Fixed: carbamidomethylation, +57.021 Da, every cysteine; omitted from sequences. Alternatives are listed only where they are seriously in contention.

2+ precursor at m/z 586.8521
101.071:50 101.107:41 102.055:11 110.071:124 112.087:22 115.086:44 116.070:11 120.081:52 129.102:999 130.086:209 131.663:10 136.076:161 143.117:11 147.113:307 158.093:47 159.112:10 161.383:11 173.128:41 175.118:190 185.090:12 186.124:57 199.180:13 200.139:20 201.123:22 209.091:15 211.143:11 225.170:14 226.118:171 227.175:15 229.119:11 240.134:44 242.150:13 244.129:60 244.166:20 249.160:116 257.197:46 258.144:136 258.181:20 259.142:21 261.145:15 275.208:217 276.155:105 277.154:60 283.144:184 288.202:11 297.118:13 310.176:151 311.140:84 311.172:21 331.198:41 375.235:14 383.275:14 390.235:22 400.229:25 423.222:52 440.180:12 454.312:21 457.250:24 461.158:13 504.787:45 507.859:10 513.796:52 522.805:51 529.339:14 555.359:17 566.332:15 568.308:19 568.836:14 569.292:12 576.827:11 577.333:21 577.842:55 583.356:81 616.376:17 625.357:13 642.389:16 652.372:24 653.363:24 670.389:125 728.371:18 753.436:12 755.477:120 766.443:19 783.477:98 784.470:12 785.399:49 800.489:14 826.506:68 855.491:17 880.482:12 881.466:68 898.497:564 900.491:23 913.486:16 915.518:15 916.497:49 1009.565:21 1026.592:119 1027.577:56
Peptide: RILAESLDKK
Conf.: near certain, 99%
Also possible: none found
Chemical formula: C51H93N15O16
Calculated mass: 1171.6925 Da
Precursor mass error: -2.4 ppm
Share of listed intensity explained: 53%
Backbone bonds with an ion: 7 of 9
Organism: Neurospora crassa
What each peak is: imm K 101.107, imm E 102.055, imm R-NH3 112.087, y1-H2O 129.102, y1-NH3 130.086, y1 147.113, y2-H2O 257.197, y2-NH3 258.181, y2 275.208, b3 383.275, y3 390.235, b4 454.312, b9++ 513.796, a5 555.359, b5-NH3 566.332, parent-H2O++ 577.842, b5 583.356, a6 642.389, b6-H2O 652.372, b6-NH3 653.363, b6 670.389, a7 755.477, b7-NH3 766.443, b7 783.477, b8-H2O 880.482, b8-NH3 881.466, b8 898.497, b9-NH3 1009.565, b9 1026.592

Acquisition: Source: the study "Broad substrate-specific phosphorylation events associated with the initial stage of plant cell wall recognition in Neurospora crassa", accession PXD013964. Sampled organism(s): Neurospora crassa. Recorded for this sample: strain: FGSC 2489; genotype: wild type; medium: Vogel's salts, pre-grown on 2% sucrose; treatment: glucomannodextrins; dose: 2 mM; time: 2 minute. Digestion of the proteins employed trypsin. The instrument was Q Exactive.